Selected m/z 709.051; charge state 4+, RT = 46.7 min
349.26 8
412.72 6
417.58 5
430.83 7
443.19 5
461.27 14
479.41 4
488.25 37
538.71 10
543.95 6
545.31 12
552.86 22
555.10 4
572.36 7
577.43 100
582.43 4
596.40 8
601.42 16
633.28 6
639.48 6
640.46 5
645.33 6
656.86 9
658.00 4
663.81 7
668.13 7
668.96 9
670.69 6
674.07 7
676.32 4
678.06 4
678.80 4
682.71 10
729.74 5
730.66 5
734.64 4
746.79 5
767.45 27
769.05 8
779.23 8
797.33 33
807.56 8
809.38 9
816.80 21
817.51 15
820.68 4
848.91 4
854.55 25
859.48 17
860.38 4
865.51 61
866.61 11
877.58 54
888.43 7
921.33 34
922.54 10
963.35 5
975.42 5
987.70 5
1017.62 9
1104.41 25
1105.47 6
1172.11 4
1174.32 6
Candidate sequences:
- HSYH(cam)DYDEPPEEGLWPHDEGGPGR | 30%
- H(cam)SYHDYDEPPEEGLWPHDEGGPGR | 25%
- (cam)-HSYHDYDEPPEEGLWPHDEGGPGR | 10%
- HSYHD(cam)YDEPPEEGLWPHDEGGPGR | 5%
- something else | 30%
Localization is not certain.
Measured neutral mass: 2832.175 Da
Interpreted peaks (first sequence): 443.19 (y(5)+) | 572.36 (y(6)+) | 921.33 (y(9)+) | 461.27 (y(9)++) | 639.48 (y(12)++) | 865.51 (y(16)++) | 577.43 (y(16)+++) | 987.70 (y(18)++) | 582.43 (b(4)+) | 349.26 (b(5)++) | 975.42 (b(7)+) | 488.25 (b(7)++) | 1104.41 (b(8)+) | 552.86 (b(8)++) | 601.42 (b(9)++) | 538.71 (b(13)+++) | 545.31 (y(15)+++ or y(10)-H2O++) | 816.80 (y(15)++ or b(20)+++) | 1105.47 (b(8)+ M+1)

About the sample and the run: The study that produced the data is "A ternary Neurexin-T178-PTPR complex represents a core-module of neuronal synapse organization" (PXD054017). Species listed for the study: Mus musculus and Rattus norvegicus. Conditions of this sample: material: brain membrane fraction; treatment: affinity purification with anti-RTN4R; method: Orbitrap Elite, CID top10. Digestion: trypsin. Fragment masses are of low resolution, good to about 0.5 m/z.